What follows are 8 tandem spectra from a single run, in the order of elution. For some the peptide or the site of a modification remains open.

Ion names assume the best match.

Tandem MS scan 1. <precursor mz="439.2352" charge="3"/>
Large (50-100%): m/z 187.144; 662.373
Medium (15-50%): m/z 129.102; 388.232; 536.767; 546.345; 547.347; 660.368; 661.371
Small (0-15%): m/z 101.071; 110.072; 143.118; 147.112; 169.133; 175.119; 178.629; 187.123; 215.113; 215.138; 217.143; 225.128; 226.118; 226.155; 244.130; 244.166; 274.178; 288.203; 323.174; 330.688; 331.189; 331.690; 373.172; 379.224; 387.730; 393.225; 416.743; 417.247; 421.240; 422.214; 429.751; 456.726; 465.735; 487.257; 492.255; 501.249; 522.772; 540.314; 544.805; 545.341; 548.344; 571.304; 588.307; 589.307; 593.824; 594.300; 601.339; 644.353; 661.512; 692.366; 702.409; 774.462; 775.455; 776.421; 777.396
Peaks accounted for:
129.102	y1-H2O
147.112	y1
226.155	y2-H2O
244.166	y2
456.726	b7-H2O++
465.735	b7++
501.249	b8++
536.767	b9++
601.339	y6
Candidates:
  RRDTWNTAAPK, leaning, 75%
  something unlisted, doubtful, 25%

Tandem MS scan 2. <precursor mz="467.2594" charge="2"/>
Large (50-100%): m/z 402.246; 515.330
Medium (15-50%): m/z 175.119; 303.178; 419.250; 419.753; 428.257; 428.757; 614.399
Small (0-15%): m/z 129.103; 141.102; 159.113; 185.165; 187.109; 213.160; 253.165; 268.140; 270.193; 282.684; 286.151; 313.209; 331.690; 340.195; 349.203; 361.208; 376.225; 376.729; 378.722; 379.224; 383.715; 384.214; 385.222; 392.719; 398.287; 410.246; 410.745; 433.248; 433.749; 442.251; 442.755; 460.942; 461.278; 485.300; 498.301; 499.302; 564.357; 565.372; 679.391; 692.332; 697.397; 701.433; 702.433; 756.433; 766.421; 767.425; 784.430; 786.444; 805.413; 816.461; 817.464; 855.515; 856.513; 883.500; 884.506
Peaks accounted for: no assignments
Candidates: unassigned
Several fragments fit a peptide of similar m/z: LRKPSDSVIVQR/3 at m/z 466.61, with y1 175.119, b2 270.193, y2 303.178, b3 398.287, y3 402.246, y4 515.330, y5 614.399, b6 697.397, y6 701.433, b7 784.430, y7 816.461, b8 883.500

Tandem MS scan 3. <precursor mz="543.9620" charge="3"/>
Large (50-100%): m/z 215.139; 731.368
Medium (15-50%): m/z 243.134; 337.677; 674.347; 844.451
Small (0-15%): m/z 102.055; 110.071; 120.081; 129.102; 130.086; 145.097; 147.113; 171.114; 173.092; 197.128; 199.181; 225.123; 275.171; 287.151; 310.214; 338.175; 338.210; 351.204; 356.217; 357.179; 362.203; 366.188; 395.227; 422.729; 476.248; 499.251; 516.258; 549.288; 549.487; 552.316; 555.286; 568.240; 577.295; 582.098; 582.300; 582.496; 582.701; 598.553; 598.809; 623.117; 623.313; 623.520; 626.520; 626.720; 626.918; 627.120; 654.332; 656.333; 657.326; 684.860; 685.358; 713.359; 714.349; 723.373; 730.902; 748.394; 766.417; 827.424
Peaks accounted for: no assignments
Candidates: unassigned
Several fragments fit a peptide of similar m/z: ELLGPTNSQK/2 at m/z 543.79, with y1 147.113, b2 243.134, y2 275.171, b3 356.217, y3 362.203, y4 476.248, y5 577.295, y6 674.347, y7 731.368, y8 844.451

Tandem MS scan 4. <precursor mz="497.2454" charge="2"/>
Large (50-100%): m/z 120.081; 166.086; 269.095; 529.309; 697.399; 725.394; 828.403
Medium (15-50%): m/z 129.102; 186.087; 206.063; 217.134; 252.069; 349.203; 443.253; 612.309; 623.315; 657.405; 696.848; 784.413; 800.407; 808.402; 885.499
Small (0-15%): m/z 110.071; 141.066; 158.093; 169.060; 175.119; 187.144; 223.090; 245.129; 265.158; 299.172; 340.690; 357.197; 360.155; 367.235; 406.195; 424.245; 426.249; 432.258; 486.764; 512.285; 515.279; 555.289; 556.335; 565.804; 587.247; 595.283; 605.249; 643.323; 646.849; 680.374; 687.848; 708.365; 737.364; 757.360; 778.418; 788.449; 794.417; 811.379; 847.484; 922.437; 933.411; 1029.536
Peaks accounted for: no assignments
Candidates: no reliable match

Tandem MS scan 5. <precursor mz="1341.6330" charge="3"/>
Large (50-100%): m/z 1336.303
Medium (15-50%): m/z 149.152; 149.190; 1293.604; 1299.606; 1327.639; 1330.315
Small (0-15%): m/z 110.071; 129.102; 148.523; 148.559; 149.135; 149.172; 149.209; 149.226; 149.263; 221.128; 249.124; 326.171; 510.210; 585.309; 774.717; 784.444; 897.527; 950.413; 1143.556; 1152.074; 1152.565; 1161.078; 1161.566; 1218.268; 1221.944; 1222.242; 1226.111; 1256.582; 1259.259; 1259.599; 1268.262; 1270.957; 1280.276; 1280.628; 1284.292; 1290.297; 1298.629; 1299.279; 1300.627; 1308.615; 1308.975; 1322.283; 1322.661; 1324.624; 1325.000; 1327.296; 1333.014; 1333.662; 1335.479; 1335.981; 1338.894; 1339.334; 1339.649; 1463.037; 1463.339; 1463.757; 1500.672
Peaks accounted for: no assignments
Candidates: no confident match

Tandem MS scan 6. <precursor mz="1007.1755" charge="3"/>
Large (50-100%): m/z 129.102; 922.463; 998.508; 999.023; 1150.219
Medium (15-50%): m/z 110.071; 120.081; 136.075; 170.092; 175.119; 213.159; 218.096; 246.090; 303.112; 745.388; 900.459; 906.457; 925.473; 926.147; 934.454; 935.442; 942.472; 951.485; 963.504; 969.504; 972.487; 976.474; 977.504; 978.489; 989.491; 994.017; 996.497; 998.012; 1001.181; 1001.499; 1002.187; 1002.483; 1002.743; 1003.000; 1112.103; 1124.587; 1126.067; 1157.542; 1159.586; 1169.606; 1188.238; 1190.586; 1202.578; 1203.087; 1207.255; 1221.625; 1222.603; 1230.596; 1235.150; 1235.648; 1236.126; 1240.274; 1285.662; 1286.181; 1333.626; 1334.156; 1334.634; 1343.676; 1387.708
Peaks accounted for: no assignments
Candidates: unassigned

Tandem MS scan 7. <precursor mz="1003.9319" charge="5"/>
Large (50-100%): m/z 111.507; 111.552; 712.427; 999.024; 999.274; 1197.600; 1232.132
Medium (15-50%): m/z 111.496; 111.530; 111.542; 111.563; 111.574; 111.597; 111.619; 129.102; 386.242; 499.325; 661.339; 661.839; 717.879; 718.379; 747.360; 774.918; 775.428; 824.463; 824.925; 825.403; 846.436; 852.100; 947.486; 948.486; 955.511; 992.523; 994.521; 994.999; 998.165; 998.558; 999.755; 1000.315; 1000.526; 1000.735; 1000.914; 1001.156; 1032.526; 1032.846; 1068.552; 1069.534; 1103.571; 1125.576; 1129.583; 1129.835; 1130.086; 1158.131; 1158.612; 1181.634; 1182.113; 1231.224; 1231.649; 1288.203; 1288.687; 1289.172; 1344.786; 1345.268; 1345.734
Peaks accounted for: no assignments
Candidates: unknown

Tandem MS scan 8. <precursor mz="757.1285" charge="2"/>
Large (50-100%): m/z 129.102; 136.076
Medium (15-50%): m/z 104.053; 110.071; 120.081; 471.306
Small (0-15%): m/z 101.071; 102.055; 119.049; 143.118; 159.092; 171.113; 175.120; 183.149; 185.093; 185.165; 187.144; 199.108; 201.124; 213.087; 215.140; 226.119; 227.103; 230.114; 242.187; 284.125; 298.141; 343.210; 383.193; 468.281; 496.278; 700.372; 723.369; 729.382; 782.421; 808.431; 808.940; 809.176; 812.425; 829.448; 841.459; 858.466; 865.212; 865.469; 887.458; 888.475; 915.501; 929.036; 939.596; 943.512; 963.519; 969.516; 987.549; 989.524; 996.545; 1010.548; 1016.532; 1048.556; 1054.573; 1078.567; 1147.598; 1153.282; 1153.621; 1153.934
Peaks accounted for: no assignments
Candidates: unknown

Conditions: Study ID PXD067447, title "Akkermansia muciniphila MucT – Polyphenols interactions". Taxon: Akkermansia muciniphila ATCC BAA-835. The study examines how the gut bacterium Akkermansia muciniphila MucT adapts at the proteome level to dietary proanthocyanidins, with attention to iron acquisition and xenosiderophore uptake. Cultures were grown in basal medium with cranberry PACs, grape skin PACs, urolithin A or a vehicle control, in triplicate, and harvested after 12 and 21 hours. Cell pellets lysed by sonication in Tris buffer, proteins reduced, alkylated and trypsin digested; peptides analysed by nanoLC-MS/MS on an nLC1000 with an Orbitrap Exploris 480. Recorded for this sample: strain: MucT (ATCC BAA-835); material: cells; medium: basal medium; treatment: vehicle control; time: 12 h. The protease used was trypsin. Run on Orbitrap Exploris 480, fragmented with HCD.